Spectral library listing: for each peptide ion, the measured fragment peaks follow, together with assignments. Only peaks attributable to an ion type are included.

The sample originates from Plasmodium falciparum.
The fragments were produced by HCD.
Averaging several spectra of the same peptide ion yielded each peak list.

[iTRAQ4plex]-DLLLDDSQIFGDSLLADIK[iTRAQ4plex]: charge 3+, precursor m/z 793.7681
145.108,12 (cleaved tag);
185.055,5 (DS-H2O internal);
203.066,5 (DS internal);
260.135,8 (b1);
291.214,65 (y1);
404.298,100 (y2);
458.308,14 (a3);
486.304,36 (b3);
519.325,28 (y3);
590.362,47 (y4);
599.388,26 (b4);
703.446,32 (y5);
714.414,23 (b5);
816.531,7 (y6);
829.443,24 (b6);
903.563,5 (y7);
916.476,6 (b7);
1026.520,6 (b8-H2O);
1044.527,13 (b8);
1075.612,5 (y9)
Match confidence: 99%

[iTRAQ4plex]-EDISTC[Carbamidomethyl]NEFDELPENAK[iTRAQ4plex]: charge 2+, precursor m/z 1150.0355
145.108,8 (cleaved tag);
227.103,3 (PE internal);
246.157,6 (a1);
274.152,11 (b1);
291.216,27 (y1);
341.147,5 (PEN internal);
362.253,20 (y2);
389.180,92 (b2);
412.184,4 (PENA internal);
459.270,4 (y3-NH3);
474.269,7 (a3);
476.297,24 (y3);
502.265,35 (b3);
571.287,16 (b4-H2O);
589.297,15 (b4);
605.340,5 (y4);
672.334,9 (b5-H2O);
684.383,4 (y5-H2O);
685.367,6 (y5-NH3);
690.345,6 (b5);
702.393,100 (y5);
815.477,13 (y6);
822.383,3 (a6);
832.364,3 (b6-H2O);
850.377,4 (b6);
926.510,4 (y7-H2O);
944.521,9 (y7);
964.419,7 (b7);
1059.547,6 (y8);
1093.463,8 (b8);
1206.618,4 (y9);
1355.558,5 (b10);
1484.600,4 (b11)
Match confidence: 99%